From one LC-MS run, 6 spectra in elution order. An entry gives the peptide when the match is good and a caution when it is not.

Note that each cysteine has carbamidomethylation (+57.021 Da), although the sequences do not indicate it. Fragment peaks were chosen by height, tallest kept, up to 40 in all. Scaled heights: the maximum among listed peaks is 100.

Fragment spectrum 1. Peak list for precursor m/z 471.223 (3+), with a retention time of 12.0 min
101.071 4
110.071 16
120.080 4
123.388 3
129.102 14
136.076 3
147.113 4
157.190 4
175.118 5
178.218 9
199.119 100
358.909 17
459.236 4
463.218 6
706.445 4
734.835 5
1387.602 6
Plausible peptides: unassigned

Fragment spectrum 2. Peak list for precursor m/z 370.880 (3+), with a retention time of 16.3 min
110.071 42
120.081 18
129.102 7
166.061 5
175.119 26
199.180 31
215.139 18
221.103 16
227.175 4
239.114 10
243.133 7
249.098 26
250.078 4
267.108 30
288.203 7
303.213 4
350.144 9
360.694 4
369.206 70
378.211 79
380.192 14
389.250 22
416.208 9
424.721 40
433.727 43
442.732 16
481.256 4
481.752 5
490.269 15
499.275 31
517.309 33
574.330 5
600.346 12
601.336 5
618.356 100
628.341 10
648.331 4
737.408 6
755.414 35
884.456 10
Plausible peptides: no reliable match

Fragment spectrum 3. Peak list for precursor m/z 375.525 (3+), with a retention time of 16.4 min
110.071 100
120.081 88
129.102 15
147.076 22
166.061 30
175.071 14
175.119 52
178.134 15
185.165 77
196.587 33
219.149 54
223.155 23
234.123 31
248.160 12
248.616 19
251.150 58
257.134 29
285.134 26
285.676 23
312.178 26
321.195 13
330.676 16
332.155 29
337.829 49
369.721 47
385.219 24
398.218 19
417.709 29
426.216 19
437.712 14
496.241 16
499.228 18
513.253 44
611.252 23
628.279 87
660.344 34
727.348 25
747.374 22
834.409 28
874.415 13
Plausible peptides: no confident match

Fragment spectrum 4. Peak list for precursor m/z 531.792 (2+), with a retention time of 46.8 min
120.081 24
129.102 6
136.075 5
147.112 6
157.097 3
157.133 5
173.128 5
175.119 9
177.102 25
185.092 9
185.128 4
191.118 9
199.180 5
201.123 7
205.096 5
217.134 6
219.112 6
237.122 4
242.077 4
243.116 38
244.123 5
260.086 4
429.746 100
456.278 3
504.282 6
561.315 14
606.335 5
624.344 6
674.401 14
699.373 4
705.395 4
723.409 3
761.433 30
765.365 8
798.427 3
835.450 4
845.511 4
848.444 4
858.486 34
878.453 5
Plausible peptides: not identified

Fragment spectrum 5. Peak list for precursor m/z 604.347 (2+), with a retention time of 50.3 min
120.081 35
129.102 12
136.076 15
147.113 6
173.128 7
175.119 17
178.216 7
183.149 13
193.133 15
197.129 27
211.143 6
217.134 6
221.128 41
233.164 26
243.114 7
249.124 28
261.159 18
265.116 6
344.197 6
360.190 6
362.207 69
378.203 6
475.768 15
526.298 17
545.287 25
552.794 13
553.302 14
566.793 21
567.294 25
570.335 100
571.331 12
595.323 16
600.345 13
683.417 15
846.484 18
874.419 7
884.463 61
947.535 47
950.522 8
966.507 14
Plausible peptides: not identified

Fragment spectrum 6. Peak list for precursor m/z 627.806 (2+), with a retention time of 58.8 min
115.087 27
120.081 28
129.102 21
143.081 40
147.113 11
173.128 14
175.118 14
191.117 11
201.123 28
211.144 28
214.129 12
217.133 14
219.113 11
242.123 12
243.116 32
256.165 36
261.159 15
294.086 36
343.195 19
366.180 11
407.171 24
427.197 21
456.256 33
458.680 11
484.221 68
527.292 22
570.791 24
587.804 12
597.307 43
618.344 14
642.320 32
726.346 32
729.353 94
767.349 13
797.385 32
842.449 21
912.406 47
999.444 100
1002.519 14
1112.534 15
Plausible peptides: no reliable match

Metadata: Conditions of this sample: run type: standard; material: synthetic tryptic peptide pool. MS/MS on Orbitrap Fusion ETD, fragmentation by HCD. Sample: chemically synthesised peptides.